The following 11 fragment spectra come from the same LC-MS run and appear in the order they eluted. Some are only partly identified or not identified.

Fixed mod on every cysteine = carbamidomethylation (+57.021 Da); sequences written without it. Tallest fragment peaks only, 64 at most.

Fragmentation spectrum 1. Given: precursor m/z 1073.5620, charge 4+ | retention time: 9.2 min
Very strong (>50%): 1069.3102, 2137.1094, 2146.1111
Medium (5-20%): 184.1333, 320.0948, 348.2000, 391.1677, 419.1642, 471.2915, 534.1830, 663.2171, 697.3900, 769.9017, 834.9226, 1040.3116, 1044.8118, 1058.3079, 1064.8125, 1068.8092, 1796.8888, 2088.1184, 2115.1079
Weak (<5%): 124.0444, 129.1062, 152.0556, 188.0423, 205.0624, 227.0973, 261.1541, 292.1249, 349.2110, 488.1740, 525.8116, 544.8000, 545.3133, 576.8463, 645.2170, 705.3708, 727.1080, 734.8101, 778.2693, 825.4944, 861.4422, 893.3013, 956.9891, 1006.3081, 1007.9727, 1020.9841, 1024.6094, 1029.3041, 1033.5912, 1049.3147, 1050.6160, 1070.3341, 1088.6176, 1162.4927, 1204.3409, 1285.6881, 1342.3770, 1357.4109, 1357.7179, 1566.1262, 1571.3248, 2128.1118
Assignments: no ion series assigned
Call: unassigned

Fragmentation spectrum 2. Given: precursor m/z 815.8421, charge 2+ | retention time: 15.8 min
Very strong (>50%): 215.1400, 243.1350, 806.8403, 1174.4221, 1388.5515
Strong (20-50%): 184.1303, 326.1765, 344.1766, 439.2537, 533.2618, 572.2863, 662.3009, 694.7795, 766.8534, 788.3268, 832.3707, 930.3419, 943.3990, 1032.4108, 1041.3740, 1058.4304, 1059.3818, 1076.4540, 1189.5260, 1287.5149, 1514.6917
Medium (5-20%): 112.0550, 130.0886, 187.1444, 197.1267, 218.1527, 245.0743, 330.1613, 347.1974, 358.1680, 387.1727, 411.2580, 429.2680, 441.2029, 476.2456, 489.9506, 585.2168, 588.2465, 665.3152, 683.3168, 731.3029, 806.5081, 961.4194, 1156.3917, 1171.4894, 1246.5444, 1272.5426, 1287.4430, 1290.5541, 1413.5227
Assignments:
218.15,y2+ +AK
347.20,y3+ +E
533.26,y5+ +GE
662.30,y6+ +E
930.34,y8+ +TS[Phospho]
1059.38,y9+ +E
1174.42,y10+ +D
1287.51,y11+ +L
1388.55,y12+ +T
694.78,y12++
243.14,b2+ +LE
344.18,b3+ +T
572.29,b5+ +LD
1413.52,b12+
130.09,y1-NH3+
330.16,y3-NH3+
832.37,y8-H3PO4+
961.42,y9-H3PO4+
1041.37,y9-H2O+
1076.45,y10-H3PO4+
1156.39,y10-H2O+
1189.53,y11-H3PO4+
1290.55,y12-H3PO4+
326.18,b3-H2O+
439.25,b4-H2O+
683.32,b6-H2O+
215.14,a2+
766.85,precursor-H3PO4++
806.84,precursor-H2O++
Call: LETLDETS[Phospho]EGEEAK, 60%; or LETLDET[Phospho]SEGEEAK, 40%
Same sequence; the site is what is uncertain.

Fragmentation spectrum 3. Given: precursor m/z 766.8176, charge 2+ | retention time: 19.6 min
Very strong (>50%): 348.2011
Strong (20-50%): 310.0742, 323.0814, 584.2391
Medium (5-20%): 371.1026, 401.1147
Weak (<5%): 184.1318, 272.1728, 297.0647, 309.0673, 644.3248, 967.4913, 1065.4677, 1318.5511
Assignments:
644.32,y6+
Call: SQNGFTSS[Phospho]PADDVK, 35%; or SQNGFTS[Phospho]SPADDVK, 10%; or S[Phospho]QNGFTSSPADDVK, 10%; or SQNGFT[Phospho]SSPADDVK, 5%
Same sequence; the site is what is uncertain.

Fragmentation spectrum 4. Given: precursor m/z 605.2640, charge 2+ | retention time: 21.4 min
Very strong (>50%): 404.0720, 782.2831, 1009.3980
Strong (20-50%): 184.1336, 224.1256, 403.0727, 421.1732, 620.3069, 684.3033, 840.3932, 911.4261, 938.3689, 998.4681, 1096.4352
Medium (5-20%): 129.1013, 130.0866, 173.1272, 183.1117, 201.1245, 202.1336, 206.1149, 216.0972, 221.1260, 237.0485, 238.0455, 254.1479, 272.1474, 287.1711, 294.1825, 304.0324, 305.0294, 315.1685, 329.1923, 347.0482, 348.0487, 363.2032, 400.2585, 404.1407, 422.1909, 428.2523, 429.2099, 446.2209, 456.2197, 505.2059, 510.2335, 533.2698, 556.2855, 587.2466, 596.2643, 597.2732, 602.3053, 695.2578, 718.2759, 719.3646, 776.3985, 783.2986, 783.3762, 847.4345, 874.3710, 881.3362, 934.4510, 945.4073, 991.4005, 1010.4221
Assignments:
294.18,y2+ +FK
695.26,y5+ +SM[Oxidation]S[Phospho]
782.28,y6+ +S
881.34,y7+ +V
938.37,y8+ +G
1009.40,y9+ +A
505.21,y9++
1096.44,y10+ +S
201.12,b2+ +IS
428.25,b5+ +AGV
602.31,b7+ +SS
129.10,y1-H2O+
130.09,y1-NH3+
363.20,y3-H3PO4+
510.23,y4-H3PO4+
597.27,y5-H3PO4+
684.30,y6-H3PO4+
718.28,y6-CH4SO+
783.38,y7-H3PO4+
840.39,y8-H3PO4+
874.37,y8-CH4SO+
911.43,y9-H3PO4+
945.41,y9-CH4SO+
991.40,y9-H2O+
456.22,y9-H3PO4++
998.47,y10-H3PO4+
183.11,b2-H2O+
254.15,b3-H2O+
173.13,a2+
400.26,a5+
556.29,precursor-H3PO4++
596.26,precursor-H2O++
216.10,int. SAG
315.17,int. SAGV
421.17,int. VSSM[Oxidation]
Call: ISAGVSSM[Oxidation]S[Phospho]FK, 95%

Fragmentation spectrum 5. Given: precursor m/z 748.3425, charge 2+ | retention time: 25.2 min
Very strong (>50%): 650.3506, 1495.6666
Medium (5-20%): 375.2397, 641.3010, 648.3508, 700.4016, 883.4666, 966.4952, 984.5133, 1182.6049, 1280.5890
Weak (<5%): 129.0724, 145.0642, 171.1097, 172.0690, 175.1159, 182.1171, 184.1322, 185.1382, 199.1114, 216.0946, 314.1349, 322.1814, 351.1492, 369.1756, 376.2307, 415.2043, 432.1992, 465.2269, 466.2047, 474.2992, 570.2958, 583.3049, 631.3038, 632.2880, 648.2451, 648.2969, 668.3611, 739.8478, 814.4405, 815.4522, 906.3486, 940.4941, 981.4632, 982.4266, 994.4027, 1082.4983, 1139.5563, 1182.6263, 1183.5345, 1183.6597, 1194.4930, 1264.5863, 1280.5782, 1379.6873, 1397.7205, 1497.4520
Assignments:
175.12,y1+ +R
375.24,y3+ +SI
474.30,y4+ +V
700.40,y6+ +PE
814.44,y7+ +N
1082.50,y9+ +TS[Phospho]
1183.53,y10+ +T
1280.59,y11+ +P
216.09,b2+ +TN
883.47,y8-H3PO4+
984.51,y9-H3PO4+
1182.60,y11-H3PO4+
632.29,y11-NH3++
Call: TNPTTS[Phospho]NPEVSIR, 90%; or TNPTT[Phospho]SNPEVSIR, 5%
Same sequence; the site is what is uncertain.

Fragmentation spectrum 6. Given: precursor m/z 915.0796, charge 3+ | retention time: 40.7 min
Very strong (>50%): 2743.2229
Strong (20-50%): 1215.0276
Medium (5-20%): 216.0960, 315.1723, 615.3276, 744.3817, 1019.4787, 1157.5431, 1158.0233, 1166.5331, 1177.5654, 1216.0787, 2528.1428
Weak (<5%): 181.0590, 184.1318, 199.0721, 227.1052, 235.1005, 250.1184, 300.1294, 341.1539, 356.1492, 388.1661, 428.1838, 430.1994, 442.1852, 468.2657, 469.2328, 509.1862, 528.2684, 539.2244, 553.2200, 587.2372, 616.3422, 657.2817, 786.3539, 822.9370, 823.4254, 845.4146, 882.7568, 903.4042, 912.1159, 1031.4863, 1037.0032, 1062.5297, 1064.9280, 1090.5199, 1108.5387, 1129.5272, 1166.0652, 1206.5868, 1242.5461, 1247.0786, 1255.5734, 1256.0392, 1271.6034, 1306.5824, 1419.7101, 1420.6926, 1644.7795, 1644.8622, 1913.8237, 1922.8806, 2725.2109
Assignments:
615.33,y5+
744.38,y6+ +E
845.41,y7+ +T
1019.48,y9+ +SS
1090.52,y10+ +A
1177.57,y11+ +S
1306.58,y12+ +E
1419.71,y13+ +L
1644.86,y15+ +PK
822.94,y15++
1157.54,y21++
1215.03,y22++ +D
2528.14,y23+ +V
216.10,b2+ +SQ
315.17,b3+ +V
430.20,b4+ +D
1242.55,b23++
1922.88,y17-NH3+
1108.54,y21-H3PO4++
1166.07,y22-H3PO4++
1255.57,y23-H2O++
1256.04,y23-NH3++
199.07,b2-NH3+
657.28,b7-H2O+
2743.22,precursor+
227.11,int. EP
356.15,int. EPE
469.23,int. PEEL
Call: SQVDGSTEQS[Phospho]PKLESASSTEPEELK, 60%; or SQVDGS[Phospho]TEQSPKLESASSTEPEELK, 25%; or SQVDGST[Phospho]EQSPKLESASSTEPEELK, 10%
Same sequence; the site is what is uncertain.

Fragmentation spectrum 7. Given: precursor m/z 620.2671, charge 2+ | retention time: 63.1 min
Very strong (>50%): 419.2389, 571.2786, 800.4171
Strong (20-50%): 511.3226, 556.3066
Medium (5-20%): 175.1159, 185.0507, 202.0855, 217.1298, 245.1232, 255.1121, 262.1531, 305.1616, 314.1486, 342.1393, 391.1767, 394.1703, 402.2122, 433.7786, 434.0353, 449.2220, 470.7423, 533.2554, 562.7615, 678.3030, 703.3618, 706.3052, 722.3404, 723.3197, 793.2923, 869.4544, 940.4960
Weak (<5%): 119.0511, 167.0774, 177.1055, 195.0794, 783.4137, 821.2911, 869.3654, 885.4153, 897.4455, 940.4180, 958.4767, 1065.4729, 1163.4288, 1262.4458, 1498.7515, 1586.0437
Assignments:
175.12,y1+ +R
419.24,y3+ +PF
556.31,y4+ +H
703.36,y5+ +F
800.42,y6+ +P
202.09,b2+ +SN
821.29,b7+
305.16,y2-NH3+
402.21,y3-NH3+
869.45,y7-H3PO4+
940.50,y8-H3PO4+
470.74,y8-H3PO4++
255.11,b3-H2O+
342.14,b4-H3PO4+
723.32,b7-H3PO4+
245.12,a3+
571.28,precursor-H3PO4++
Call: SNAS[Phospho]PFHPFR, 90%; or S[Phospho]NASPFHPFR, 10%
Same sequence; the site is what is uncertain.

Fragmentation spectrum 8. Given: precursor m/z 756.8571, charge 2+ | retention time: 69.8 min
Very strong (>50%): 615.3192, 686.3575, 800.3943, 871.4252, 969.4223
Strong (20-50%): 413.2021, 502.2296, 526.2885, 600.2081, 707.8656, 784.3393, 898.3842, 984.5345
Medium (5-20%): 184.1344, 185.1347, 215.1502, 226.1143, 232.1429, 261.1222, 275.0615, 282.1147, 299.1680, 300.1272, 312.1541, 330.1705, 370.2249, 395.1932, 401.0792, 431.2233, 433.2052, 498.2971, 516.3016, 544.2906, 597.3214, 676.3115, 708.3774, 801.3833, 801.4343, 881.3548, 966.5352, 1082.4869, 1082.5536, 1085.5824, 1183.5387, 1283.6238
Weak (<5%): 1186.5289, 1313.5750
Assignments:
232.14,y2+ +GR
600.21,y5+ +S[Phospho]SN
784.34,y7+ +AL
898.38,y8+ +N
969.42,y9+ +A
1082.49,y10+ +L
1183.54,y11+ +T
330.17,b3+ +LSE
431.22,b4+ +T
544.29,b5+ +L
502.23,y5-H3PO4+
615.32,y6-H3PO4+
686.36,y7-H3PO4+
800.39,y8-H3PO4+
881.35,y8-NH3+
871.43,y9-H3PO4+
984.53,y10-H3PO4+
1085.58,y11-H3PO4+
312.15,b3-H2O+
413.20,b4-H2O+
526.29,b5-H2O+
597.32,b6-H2O+
707.87,precursor-H3PO4++
Call: LSETLANALS[Phospho]SNGR, 55%; or LSETLANALSS[Phospho]NGR, 45%
Same sequence; the site is what is uncertain.

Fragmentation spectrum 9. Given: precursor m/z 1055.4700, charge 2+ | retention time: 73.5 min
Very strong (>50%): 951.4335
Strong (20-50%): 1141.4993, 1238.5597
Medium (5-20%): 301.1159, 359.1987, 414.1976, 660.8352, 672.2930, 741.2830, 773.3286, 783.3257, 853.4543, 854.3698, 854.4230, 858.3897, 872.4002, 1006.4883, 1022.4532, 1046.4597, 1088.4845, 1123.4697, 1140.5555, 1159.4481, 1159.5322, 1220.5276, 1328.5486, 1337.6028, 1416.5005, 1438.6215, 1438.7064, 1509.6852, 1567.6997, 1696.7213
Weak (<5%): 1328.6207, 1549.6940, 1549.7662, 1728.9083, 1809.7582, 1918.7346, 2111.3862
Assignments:
359.20,y3+ +PSR
783.33,y7+
854.37,y8+ +A
951.43,y9+ +P
1022.45,y10+ +A
1238.56,y12+ +DT
1337.60,y13+ +V
1567.70,y15+ +ET
1696.72,y16+ +E
301.12,b3+ +DGQ
414.20,b4+ +I
672.29,b6+ +EE
773.33,b7+ +T
872.40,b8+ +V
1088.48,b10+ +DT
1159.53,b11+ +A
853.45,y9-H3PO4+
1140.56,y12-H3PO4+
1220.53,y12-H2O+
1549.69,y15-H2O+
1141.50,b11-H2O+
1509.69,b15-H2O+
1006.49,precursor-H3PO4++
1046.46,precursor-H2O++
Call: DGQIEETVDTAPASLGS[Phospho]PSR, 85%; or DGQIEETVDTAPAS[Phospho]LGSPSR, 10%
Same sequence; the site is what is uncertain.

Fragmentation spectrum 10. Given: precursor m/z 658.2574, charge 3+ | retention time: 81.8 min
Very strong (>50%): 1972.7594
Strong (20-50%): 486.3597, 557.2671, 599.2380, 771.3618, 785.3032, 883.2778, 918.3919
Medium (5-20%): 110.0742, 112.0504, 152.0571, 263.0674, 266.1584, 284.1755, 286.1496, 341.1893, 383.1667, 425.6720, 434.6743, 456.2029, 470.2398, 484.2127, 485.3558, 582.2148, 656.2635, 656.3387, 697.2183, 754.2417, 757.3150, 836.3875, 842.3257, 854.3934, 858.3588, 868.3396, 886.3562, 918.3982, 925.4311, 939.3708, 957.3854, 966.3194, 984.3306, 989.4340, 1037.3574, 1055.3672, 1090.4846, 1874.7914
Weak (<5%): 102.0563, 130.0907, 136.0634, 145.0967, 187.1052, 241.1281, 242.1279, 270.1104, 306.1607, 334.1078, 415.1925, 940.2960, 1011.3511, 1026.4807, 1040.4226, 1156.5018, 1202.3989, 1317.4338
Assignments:
284.18,y2+ +HK
341.19,y3+ +G
470.24,y4+ +E
557.27,y5+ +S
656.34,y6+ +V
771.36,y7+ +D
918.40,y8+ +M[Oxidation]
989.43,y9+ +A
1090.48,y10+ +T
286.15,b2+ +RE
415.19,b3+ +E
697.22,b5+ +S[Phospho]D
754.24,b6+ +G
883.28,b7+ +E
984.33,b8+ +T
1055.37,b9+ +A
1202.40,b10+ +M[Oxidation]
1317.43,b11+ +D
266.16,y2-H2O+
925.43,y9-CH4SO+
1026.48,y10-CH4SO+
484.21,b4-H3PO4+
599.24,b5-H3PO4+
656.26,b6-H3PO4+
785.30,b7-H3PO4+
886.36,b8-H3PO4+
966.32,b8-H2O+
957.39,b9-H3PO4+
1037.36,b9-H2O+
1972.76,precursor+
263.07,int. M[Oxidation]D
334.11,int. AM[Oxidation]D
102.06,immonium E
Call: REES[Phospho]DGETAM[Oxidation]DVSEGHK, 99%

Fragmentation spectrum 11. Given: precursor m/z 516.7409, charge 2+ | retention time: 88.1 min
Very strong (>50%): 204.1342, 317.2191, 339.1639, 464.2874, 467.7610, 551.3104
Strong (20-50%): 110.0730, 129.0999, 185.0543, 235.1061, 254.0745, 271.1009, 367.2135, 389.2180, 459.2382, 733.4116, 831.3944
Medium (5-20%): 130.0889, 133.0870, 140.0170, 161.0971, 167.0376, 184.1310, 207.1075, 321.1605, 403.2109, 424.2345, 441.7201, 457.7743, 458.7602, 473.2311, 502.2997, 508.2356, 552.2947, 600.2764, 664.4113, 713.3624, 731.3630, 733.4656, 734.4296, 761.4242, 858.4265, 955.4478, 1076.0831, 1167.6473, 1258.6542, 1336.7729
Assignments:
204.13,y2+ +GK
317.22,y3+ +L
464.29,y4+ +F
551.31,y5+ +S
664.41,y6+ +L
831.39,y7+ +S[Phospho]
473.23,y8++ +N
733.41,y7-H3PO4+
367.21,y7-H3PO4++
424.23,y8-H3PO4++
185.05,b2-NH3+
271.10,b3-H3PO4+
731.36,b7-H3PO4+
467.76,precursor-H3PO4++
508.24,precursor-NH3++
235.11,int. SF
Call: SNS[Phospho]LSFLGK, 99%

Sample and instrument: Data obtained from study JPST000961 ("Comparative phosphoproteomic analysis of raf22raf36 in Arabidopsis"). Sample organism: Arabidopsis thaliana. Peptides were produced with trypsin as the protease. The peptides were measured on TripleTOF 5600.